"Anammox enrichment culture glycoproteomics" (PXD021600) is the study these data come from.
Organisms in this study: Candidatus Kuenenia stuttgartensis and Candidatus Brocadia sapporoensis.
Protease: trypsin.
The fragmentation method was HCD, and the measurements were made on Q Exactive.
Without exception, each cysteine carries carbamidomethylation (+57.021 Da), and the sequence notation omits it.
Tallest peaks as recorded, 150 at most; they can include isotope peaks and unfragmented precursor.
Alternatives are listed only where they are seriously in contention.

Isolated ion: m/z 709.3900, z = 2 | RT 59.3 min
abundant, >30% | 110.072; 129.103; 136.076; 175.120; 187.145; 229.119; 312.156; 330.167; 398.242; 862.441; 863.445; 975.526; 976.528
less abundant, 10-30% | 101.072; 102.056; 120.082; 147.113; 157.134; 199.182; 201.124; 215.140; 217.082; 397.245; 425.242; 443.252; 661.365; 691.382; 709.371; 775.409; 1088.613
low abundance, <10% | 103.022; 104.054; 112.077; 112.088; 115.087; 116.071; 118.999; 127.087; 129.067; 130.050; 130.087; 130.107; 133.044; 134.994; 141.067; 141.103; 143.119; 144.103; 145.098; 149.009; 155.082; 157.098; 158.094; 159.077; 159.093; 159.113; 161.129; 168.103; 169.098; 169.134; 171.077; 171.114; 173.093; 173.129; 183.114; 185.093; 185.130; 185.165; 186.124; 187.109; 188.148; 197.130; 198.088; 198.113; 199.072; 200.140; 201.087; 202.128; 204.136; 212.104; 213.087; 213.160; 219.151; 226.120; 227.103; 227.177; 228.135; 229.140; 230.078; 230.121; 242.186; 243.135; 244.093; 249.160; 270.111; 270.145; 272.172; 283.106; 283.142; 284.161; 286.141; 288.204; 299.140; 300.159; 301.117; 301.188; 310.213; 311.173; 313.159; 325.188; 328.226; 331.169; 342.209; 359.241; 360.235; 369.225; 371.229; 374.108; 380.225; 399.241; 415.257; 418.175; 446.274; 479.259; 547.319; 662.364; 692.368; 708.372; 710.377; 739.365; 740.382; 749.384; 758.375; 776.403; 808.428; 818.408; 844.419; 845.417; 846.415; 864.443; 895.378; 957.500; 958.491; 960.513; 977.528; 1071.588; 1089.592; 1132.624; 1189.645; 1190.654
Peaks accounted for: 175.120 -> y1 +R; 288.204 -> y2 +L; 359.241 -> y3 +A; 446.274 -> y4 +S; 547.319 -> y5 +T; 661.365 -> y6 +N; 775.409 -> y7 +N; 862.441 -> y8 +S; 975.526 -> y9 +L; 1088.613 -> y10 +L; 229.119 -> b2 +LD; 330.167 -> b3 +T; 443.252 -> b4 +L; 158.094 -> y1-NH3; 758.375 -> y7-NH3; 845.417 -> y8-NH3; 958.491 -> y9-NH3; 479.259 -> y9-H2O^2; 1071.588 -> y10-NH3; 312.156 -> b3-H2O; 425.242 -> b4-H2O; 740.382 -> b7-NH3; 201.124 -> a2; 415.257 -> a4; 141.067 -> int SA-H2O; 157.134 -> int AL-CO; 159.077 -> int SA; 185.130 -> int AL; 187.145 -> int TL-CO; 197.130 -> int TL-H2O; 199.072 -> int DT-H2O; 199.182 -> int LL-CO; 215.140 -> int TL; 217.082 -> int DT; 227.177 -> int LL; 310.213 -> int TLL-H2O; 328.226 -> int TLL; 112.088 -> immonium R-NH3; 188.148 -> int TL-CO isotope; 202.128 -> a2 isotope; 230.121 -> b2 isotope; 313.159 -> b3-H2O isotope; 331.169 -> b3 isotope; 662.364 -> y6 isotope; 846.415 -> y8-NH3 isotope; 863.445 -> y8 isotope; 864.443 -> y8 2nd isotope; 976.528 -> y9 isotope; 977.528 -> y9 2nd isotope
Interpretation: LDTLLSNNTSALR (0.99)
Elemental formula: C59H104N18O22; Intensity explained: 54%; Bonds covered: 11 of 12; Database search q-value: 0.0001; Protein match: PEGA domain-containing protein (KsCSTR_00820, Q1PV60); Organism: Kuenenia stuttgartiensis; Measured neutral mass: 1416.765 Da; Order not fixed by the main ion series: L1-D2